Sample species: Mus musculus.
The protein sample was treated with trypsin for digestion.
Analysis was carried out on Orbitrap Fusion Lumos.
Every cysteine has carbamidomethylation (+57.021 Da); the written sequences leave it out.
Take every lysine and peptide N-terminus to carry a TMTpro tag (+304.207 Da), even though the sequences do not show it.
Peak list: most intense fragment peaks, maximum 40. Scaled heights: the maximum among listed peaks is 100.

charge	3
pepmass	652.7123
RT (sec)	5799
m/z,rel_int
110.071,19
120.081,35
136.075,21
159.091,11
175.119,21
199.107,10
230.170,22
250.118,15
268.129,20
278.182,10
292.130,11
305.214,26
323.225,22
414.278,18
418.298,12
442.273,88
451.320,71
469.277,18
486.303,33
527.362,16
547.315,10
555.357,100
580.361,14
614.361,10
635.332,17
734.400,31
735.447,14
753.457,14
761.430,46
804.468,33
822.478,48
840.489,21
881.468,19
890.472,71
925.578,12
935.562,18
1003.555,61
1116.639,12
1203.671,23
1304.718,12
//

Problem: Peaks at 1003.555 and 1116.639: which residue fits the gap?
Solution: Delta = 113.084; match: leucine or isoleucine (L/I) (residue mass 113.084).

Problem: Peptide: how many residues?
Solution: Residues: 14.

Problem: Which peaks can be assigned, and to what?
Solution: [(110.07, "immonium H"), (120.08, "immonium F"), (175.12, "y1"), (199.11, "internal PT"), (278.18, "b2²⁺"), (305.21, "tag ion"), (414.28, "a1"), (442.27, "b1"), (469.28, "y4-NH3"), (486.30, "y4"), (527.36, "a2"), (555.36, "b2"), (614.36, "y5"), (735.45, "b4-H2O"), (753.46, "b4"), (761.43, "y6"), (822.48, "b5-H2O"), (840.49, "b5"), (890.47, "y7"), (935.56, "b6-H2O"), (1003.56, "y8"), (1116.64, "y9"), (1203.67, "y10"), (1304.72, "y11")]

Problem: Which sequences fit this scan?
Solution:
  HLPTSIIEFQPTLR, probability 0.99

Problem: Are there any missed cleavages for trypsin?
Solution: No missed cleavages.

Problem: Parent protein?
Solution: Conserved oligomeric Golgi complex subunit 1 (Cog1, Q9Z160), residues 322 to 335 (other genes whose proteins hold it: 1).

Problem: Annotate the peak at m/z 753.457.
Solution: For m/z 753.457, the assignment is b4: the first 4 residues (HLPT), charge 1+.

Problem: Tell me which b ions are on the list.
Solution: b1, b2, b4 and b5.